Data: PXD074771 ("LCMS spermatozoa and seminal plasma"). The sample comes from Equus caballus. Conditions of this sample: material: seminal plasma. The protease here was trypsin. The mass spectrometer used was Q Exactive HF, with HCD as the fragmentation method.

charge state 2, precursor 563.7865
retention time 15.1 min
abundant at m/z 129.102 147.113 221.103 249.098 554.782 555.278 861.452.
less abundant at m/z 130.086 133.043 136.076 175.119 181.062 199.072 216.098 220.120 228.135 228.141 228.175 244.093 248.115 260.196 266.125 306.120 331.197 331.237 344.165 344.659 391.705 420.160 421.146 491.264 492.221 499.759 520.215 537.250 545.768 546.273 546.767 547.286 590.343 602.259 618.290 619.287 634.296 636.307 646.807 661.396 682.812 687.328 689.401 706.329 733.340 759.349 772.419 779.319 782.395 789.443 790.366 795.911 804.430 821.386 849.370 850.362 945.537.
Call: QHGDVVC[Carbamidomethyl]AIK (confidence 99%)
PTMs: carbamidomethylation on C7
Formula: C47H79N15O15S
Monoisotopic mass: 1125.5601 Da
Precursor error: -1.4 ppm
Share of listed intensity explained: 62%
Cleavages seen: 8 of 9
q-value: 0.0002
Protein: Na(+)/H(+) exchange regulatory cofactor NHE-RF (NHERF1, F7C1X7)
Residues: 239-248
Measured neutral mass: 1125.558 Da
Fragment ions: 555.278: precursor-NH3 2+ | 861.452: y8 | 249.098: b2-NH3 | 147.113: y1 | 554.782: precursor-H2O 2+ | 129.102: y1-H2O | 421.146: b4-NH3 | 499.759: y9 2+ | 491.264: y4 | 130.086: y1-NH3 | 248.115: b2-H2O | 850.362: b8-NH3 | 520.215: b5-NH3 | 849.370: b8-H2O | 619.287: b6-NH3 | 260.196: y2 | 689.401: y6 | 266.125: b2 | 306.120: b3-NH3 | 779.319: b7-NH3 | 133.043: Imm-C(cam) | 804.430: y7 | 420.160: b4-H2O | 636.307: b6 | 331.237: y3